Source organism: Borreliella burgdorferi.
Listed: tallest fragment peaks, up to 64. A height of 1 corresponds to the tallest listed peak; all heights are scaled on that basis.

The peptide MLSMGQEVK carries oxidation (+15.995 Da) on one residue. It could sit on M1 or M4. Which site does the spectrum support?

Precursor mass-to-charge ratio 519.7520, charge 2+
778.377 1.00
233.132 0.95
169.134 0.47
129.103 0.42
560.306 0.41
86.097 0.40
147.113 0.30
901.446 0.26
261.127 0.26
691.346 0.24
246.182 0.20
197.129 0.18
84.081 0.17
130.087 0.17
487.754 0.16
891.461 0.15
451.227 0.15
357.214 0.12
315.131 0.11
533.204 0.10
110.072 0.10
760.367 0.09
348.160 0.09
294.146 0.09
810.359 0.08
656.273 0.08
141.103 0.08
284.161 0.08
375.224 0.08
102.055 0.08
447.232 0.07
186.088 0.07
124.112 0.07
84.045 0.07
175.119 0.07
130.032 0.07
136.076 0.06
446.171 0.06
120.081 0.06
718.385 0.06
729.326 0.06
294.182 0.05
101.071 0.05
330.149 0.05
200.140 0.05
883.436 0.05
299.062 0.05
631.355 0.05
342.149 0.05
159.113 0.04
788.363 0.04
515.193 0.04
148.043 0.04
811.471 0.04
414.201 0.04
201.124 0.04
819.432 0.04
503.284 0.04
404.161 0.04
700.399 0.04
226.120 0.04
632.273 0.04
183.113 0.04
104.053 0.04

Site = M1; peptide = M(+15.99)LSMGQEVK. The modification must be on M1, not on M4, to fit b2+ at 261.127, y6+ at 691.346 and y7+ at 778.377.

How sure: 99%
Ion assignments: 147.113 y1+ | 246.182 y2+ | 375.224 y3+ | 503.284 y4+ | 560.306 y5+ | 691.346 y6+ | 778.377 y7+ | 891.461 y8+ | 261.127 b2+ | 348.160 b3+ | 129.103 y1-H2O+ | 130.087 y1-NH3+ | 357.214 y3-H2O+ | 760.367 y7-H2O+ | 197.129 b2-CH4SO+ | 284.161 b3-CH4SO+ | 330.149 b3-H2O+ | 729.326 b7-CH4SO+ | 233.132 a2+ | 487.754 precursor-CH4SO++ | 183.113 int LS-H2O | 186.088 int GQ | 201.124 int LS | 315.131 int GQE | 404.161 int SMGQ | 414.201 int GQEV | 446.171 int MGQE | 84.045 immonium E-H2O | 84.081 immonium K-NH3 | 86.097 immonium L/I | 101.071 immonium Q | 102.055 immonium E | 104.053 immonium M